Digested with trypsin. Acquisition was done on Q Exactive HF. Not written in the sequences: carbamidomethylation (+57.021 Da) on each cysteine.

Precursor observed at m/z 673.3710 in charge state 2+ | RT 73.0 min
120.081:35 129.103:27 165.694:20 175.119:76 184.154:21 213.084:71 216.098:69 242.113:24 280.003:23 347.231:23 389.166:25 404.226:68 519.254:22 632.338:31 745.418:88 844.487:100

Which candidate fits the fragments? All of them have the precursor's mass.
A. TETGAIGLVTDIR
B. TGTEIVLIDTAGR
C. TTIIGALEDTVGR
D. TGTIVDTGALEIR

B. Matching the b and y ions to the spectrum gives 2 for A, 7 for B, 1 for C and 1 for D.

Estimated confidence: 99%
Marked peaks: 844.49 y8, 745.42 y7, 175.12 y1, 404.23 y4, 632.34 y6, 389.17 b4, 242.11 b3-H2O, 519.25 y5